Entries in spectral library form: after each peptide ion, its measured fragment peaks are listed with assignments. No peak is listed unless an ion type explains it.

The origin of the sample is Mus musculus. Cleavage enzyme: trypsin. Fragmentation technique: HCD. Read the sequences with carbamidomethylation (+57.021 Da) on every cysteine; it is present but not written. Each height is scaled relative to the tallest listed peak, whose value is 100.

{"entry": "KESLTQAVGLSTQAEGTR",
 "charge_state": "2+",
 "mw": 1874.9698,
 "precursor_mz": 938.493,
 "ions": {"171.114": [1.15, "int(AV)"],"173.129": [1.60, "int(SL-28)"],"175.119": [10.28, "y1"],"201.123": [5.02, "int(SL)"],"230.113": [3.50, "int(TQ)"],"230.149": [1.23, "a2"],"240.134": [12.80, "b2-18"],"241.117": [1.60, "b2-17"],"258.145": [10.59, "b2"],"301.152": [2.16, "int(TQA)"],"327.167": [1.55, "b3-18"],"333.188": [16.99, "y3"],"345.177": [4.30, "b3"],"359.194": [1.52, "int(GLST)"],"414.236": [1.21, "int(LTQA)"],"430.267": [5.44, "a4"],"458.262": [5.68, "b4"],"462.233": [3.91, "y4"],"531.315": [1.82, "a5"],"533.267": [7.05, "y5"],"541.296": [5.35, "b5-18"],"559.309": [5.49, "b5"],"644.306": [1.46, "y6-17"],"661.324": [4.35, "y6"],"669.356": [2.08, "b6-18"],"670.336": [2.05, "b6-17"],"687.367": [9.19, "b6"],"730.409": [3.52, "a7"],"740.393": [3.56, "b7-18"],"758.404": [13.37, "b7"],"762.374": [9.42, "y7"],"829.474": [1.13, "a8"],"839.463": [5.90, "b8-18"],"840.453": [3.61, "b8-17"],"849.407": [27.26, "y8"],"857.473": [18.59, "b8"],"929.487": [14.40, "precursor-18(2+)"],"962.490": [12.61, "y9"],"1019.512": [100.00, "y10"],"1027.587": [5.11, "b10"],"1101.557": [1.37, "y11-17"],"1114.619": [1.43, "b11"],"1118.581": [47.94, "y11"],"1189.618": [52.06, "y12"],"1300.660": [5.93, "y13-17"],"1317.677": [27.13, "y13"],"1400.726": [1.67, "y14-18"],"1418.725": [34.80, "y14"],"1531.810": [7.79, "y15"],"1618.849": [17.71, "y16"],"1747.895": [4.85, "y17"]}}
Match confidence: 99%